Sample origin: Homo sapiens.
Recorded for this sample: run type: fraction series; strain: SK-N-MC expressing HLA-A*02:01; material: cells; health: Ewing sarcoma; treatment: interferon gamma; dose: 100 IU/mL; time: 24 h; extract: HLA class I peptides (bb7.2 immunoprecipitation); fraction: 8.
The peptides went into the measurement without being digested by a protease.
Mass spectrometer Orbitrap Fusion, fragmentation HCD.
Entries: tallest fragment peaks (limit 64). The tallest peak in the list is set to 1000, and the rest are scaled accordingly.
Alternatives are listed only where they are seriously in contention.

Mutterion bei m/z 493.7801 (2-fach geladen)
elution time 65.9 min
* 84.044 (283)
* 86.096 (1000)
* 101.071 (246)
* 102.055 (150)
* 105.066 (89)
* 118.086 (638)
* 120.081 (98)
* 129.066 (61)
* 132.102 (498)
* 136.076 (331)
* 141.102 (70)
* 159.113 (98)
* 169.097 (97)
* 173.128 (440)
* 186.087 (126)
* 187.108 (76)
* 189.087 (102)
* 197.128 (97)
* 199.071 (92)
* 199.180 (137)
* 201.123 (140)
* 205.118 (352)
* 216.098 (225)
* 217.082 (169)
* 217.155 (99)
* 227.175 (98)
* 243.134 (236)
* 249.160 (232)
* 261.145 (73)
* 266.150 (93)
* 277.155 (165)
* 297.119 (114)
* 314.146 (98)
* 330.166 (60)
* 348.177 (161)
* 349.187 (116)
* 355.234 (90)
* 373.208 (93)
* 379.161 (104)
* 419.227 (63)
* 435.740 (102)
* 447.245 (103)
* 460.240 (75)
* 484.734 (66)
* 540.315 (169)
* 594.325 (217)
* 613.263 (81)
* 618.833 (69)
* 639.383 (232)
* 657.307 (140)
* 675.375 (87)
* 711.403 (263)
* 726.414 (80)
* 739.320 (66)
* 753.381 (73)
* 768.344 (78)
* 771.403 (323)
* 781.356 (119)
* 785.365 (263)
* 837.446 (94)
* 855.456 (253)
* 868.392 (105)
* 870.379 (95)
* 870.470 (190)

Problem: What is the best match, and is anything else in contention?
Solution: LLQGQVSEL
Match confidence: almost certain, 99%

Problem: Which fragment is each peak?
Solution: E-H2O immonium = 84.044, L/I immonium = 86.096, Q immonium = 101.071, E immonium = 102.055, y1+ = 132.102, a2+ = 199.180, b2+ = 227.175, y2-H2O+ = 243.134, y2+ = 261.145, internal QGQ = 314.146, y3-H2O+ = 330.166, y3+ = 348.177, b3+ = 355.234, y4+ = 447.245, b5+ = 540.315, b6+ = 639.383, b7+ = 726.414, b8-H2O+ = 837.446, b8+ = 855.456

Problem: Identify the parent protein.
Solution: MRN complex-interacting protein (MRNIP, Q6NTE8), residues 61 to 69.

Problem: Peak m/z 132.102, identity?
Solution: That's y1+ at m/z 132.102, in other words the last residue (L), charge 1+.

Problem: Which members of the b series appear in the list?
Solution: b2, b3, b5, b6, b7 and b8.